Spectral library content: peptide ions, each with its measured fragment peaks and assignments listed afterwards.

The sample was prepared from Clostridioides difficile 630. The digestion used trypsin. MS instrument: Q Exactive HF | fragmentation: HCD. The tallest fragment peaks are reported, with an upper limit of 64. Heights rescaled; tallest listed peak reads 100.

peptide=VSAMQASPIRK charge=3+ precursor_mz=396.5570
101.071, 19.78 [Imm-Q]
102.056, 7.23
104.053, 45.56 [Imm-M]
120.081, 24.73
127.087, 31.59
129.103, 66.06 [y1-H2O]
131.082, 23.77 [int SA-CO]
136.076, 4.44
141.102, 4.14
147.113, 9.16 [y1]
149.075, 11.72
155.081, 13.31
159.077, 18.47 [int SA]
159.113, 25.81 [a2]
169.098, 11.88 [b2-H2O]
175.091, 18.51 [int AM-CO]
175.119, 10.50
185.165, 24.88
187.072, 4.66
187.108, 13.20 [b2]
195.076, 3.88
203.085, 10.49 [int AM]
209.917, 10.83
209.942, 4.61
213.087, 17.64
213.159, 6.22
226.119, 7.57
233.165, 13.87
240.134, 7.83 [b3-H2O]
245.098, 7.33
257.178, 14.65 [y4 2+]
258.145, 7.56 [b3]
260.106, 22.73 [int MQ]
270.182, 3.93
289.163, 4.78
290.117, 9.66 [int SAM]
303.214, 4.42 [y2]
307.146, 4.55
331.143, 13.13 [int AMQ]
357.180, 4.18
385.256, 23.01
391.236, 15.75 [y7-H2O 2+]
391.730, 24.60 [y7-NH3 2+]
400.241, 4.15 [y7 2+]
418.201, 4.13
448.246, 14.84
464.210, 15.23
465.764, 20.54 [y8 2+]
472.289, 10.93
501.283, 10.53 [y9 2+]
513.352, 82.91 [y4]
533.233, 30.25
543.327, 17.52
544.799, 16.44 [y10 2+]
600.383, 68.36 [y5]
653.404, 4.80 [y6-H2O]
654.382, 9.41
671.420, 100.00 [y6]
680.300, 28.15
781.474, 4.20 [y7-H2O]
782.451, 27.37 [y7-NH3]
783.465, 4.81
799.478, 57.81 [y7]
930.516, 15.30 [y8]
Certainty: 99%

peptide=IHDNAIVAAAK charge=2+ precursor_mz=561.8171
102.055, 3.16
110.072, 62.01 [Imm-H]
120.081, 4.81
129.103, 65.97 [y1-H2O]
130.087, 26.05 [y1-NH3]
136.076, 21.36
143.118, 3.36
147.113, 43.29 [y1]
159.113, 3.33
166.061, 53.71
173.129, 3.79
175.119, 8.09
178.133, 7.43
200.139, 9.01 [y2-H2O]
201.123, 3.20 [y2-NH3]
212.141, 3.31
212.390, 3.19
212.410, 3.55
218.150, 28.05 [y2]
223.156, 19.92 [a2]
226.120, 3.43
230.077, 3.40 [int DN]
234.124, 28.59
251.150, 64.21 [b2]
253.093, 21.23 [int HD]
272.142, 5.11
288.156, 4.97
289.187, 19.35 [y3]
299.173, 3.51 [int NAI]
301.114, 17.94 [int DNA]
360.225, 23.23 [y4]
361.185, 7.89
366.178, 12.08 [b3]
414.199, 12.83 [int DNAI]
418.224, 3.21
438.176, 4.75 [int HDNA]
455.266, 3.03
459.293, 11.43 [y5]
496.263, 3.59
505.275, 100.00 [y10 2+]
545.315, 8.11
551.260, 17.20 [b5]
572.374, 4.59 [y6]
576.261, 3.44
584.304, 3.97
650.326, 10.95
655.337, 4.10
664.349, 15.52 [b6]
695.308, 4.10
721.366, 9.87
735.385, 2.87
739.326, 11.68
757.460, 21.09 [y8]
758.453, 4.43
763.409, 12.09 [b7]
792.395, 9.99
834.446, 9.83 [b8]
863.439, 2.86
866.425, 3.05
872.485, 60.35 [y9]
905.478, 4.05 [b9]
1009.540, 3.00 [y10]
1022.514, 14.59
1023.488, 7.87
Certainty: 99%